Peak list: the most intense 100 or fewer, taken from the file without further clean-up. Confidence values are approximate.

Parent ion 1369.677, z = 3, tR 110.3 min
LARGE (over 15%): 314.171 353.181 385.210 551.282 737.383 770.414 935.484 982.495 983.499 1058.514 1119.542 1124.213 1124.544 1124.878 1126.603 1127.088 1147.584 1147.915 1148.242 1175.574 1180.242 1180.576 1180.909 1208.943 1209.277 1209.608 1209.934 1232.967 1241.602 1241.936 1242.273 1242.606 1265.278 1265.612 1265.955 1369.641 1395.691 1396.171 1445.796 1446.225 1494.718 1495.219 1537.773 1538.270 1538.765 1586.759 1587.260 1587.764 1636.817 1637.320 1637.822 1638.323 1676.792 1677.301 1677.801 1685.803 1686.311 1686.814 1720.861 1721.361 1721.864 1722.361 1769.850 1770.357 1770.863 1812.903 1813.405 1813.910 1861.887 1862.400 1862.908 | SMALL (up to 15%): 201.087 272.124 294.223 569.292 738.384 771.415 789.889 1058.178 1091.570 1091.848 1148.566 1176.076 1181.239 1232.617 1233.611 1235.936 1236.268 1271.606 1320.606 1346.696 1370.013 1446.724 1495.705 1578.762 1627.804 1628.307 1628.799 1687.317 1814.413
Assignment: LAEAPSPAPTPSPTPVEDLGPQTSTSPGR(+6.02)LS(+79.97)PDFAEELR(+6.02)
Reliability: almost certain
Molecular formula: C163[13C]12H277N46O65P; Calculated mass: 4105.9924 Da; Backbone bonds with an ion: 11 of 38; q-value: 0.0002
Peak identities: 294.223 y2, 770.414 y6, 982.495 y8, 789.889 y13 2+, 1175.574 y21 2+, 1494.718 y27 2+, 1586.759 y29 2+, 1685.803 y31 2+, 1769.850 y33 2+, 1861.887 y35 2+, 1265.278 y36 3+, 314.171 b3, 385.210 b4, 569.292 b6, 737.383 b8, 935.484 b10, 1126.603 y21-H3PO4 2+, 1346.696 y25-H3PO4 2+, 1537.773 y29-H3PO4 2+, 1636.817 y31-H3PO4 2+, 1676.792 y31-H2O 2+, 1720.861 y33-H3PO4 2+, 1812.903 y35-H3PO4 2+, 551.282 b6-H2O, 201.087 internal AE, 272.124 internal AEA, 353.181 internal APSP, 738.384 b8 isotope, 771.415 y6 isotope, 983.499 y8 isotope, 1176.076 y21 2+ isotope, 1265.612 y36 3+ isotope, 1265.955 y36 3+ 2nd isotope, 1495.219 y27 2+ isotope, 1538.270 y29-H3PO4 2+ isotope, 1538.765 y29-H3PO4 2+ 2nd isotope, 1587.260 y29 2+ isotope, 1587.764 y29 2+ 2nd isotope, 1637.320 y31-H3PO4 2+ isotope, 1637.822 y31-H3PO4 2+ 2nd isotope, 1638.323 y31-H3PO4 2+ 3rd isotope, 1677.301 y31-H2O 2+ isotope, 1677.801 y31-H2O 2+ 2nd isotope, 1686.311 y31 2+ isotope, 1686.814 y31 2+ 2nd isotope, 1687.317 y31 2+ 3rd isotope, 1721.361 y33-H3PO4 2+ isotope, 1721.864 y33-H3PO4 2+ 2nd isotope, 1722.361 y33-H3PO4 2+ 3rd isotope, 1770.357 y33 2+ isotope, 1770.863 y33 2+ 2nd isotope, 1813.405 y35-H3PO4 2+ isotope, 1813.910 y35-H3PO4 2+ 2nd isotope, 1814.413 y35-H3PO4 2+ 3rd isotope, 1862.400 y35 2+ isotope, 1862.908 y35 2+ 2nd isotope

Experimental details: The sample analysed here came from Homo sapiens. Recorded for this sample: strain: Jurkat (CD22BBz CAR clone) co-incubated with NALM6; material: cells; time: 15 min co-incubation; extract: phosphopeptides (TiO2 and Fe-NTA enrichment); fraction: high pH fraction 5. Digested with trypsin. Fragmentation: HCD; instrument: Q Exactive HF-X.